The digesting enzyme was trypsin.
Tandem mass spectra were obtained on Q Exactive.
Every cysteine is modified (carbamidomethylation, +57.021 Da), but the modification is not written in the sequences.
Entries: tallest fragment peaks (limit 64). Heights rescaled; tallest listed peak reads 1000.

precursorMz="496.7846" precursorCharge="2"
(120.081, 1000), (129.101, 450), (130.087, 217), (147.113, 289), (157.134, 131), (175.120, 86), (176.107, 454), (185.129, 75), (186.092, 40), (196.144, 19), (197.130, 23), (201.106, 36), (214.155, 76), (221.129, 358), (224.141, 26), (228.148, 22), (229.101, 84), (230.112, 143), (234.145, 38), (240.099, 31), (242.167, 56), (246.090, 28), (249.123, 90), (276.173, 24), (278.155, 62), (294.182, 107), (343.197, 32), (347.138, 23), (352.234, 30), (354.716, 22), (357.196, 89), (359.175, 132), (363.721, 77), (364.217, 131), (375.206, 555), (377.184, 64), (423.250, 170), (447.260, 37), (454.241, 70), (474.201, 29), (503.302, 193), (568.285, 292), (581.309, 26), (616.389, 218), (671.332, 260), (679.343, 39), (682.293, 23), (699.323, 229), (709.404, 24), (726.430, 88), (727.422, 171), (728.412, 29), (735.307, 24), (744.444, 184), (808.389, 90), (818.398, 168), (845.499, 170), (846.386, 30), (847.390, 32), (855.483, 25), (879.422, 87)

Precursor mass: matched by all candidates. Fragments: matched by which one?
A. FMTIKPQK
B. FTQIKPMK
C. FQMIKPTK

Best fit: B

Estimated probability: 99%
Peak annotations: 120.081 imm F, 129.101 y1-18, 130.087 y1-17, 147.113 y1, 201.106 int. PM-28, 221.129 a2, 229.101 int. PM, 249.123 b2, 278.155 y2, 343.197 int. TQI, 357.196 y3-18, 359.175 b3-18, 364.217 y6-17^2, 375.206 y3, 377.184 b3, 423.250 y7^2, 503.302 y4, 616.389 y5, 727.422 y6-17, 744.444 y6, 845.499 y7